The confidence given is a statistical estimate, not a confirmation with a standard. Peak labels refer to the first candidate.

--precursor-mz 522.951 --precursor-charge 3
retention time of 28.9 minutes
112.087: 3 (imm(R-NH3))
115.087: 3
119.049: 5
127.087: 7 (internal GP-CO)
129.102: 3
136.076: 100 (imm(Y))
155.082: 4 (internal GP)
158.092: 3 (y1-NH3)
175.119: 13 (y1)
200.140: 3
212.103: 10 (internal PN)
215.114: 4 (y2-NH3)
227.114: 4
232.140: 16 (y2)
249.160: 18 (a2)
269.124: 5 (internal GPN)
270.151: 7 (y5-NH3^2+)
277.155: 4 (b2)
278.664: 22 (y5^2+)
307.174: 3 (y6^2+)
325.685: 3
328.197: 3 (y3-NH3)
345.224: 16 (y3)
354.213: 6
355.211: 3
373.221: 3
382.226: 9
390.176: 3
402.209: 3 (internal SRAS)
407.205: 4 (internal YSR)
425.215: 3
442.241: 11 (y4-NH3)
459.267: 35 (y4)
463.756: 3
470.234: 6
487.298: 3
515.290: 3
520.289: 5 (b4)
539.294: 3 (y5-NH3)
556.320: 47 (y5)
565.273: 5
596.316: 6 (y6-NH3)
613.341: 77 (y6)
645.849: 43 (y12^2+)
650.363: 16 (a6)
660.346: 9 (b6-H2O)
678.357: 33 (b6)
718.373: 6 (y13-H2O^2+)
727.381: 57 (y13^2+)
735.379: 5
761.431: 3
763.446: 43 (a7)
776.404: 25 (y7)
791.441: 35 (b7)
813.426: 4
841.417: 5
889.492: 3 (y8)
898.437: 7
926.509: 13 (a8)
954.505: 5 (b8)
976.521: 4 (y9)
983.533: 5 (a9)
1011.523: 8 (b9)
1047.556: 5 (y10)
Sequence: IYSRASLYGPNIGR, 99%
PTMs: none
Calculated monoisotopic mass: 1565.8314 Da

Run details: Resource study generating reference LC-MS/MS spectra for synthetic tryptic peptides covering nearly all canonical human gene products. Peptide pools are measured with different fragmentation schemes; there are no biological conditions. Experimental condition: run type: standard. Fragmentation technique: HCD. No biological sample was used; the peptides were synthesised.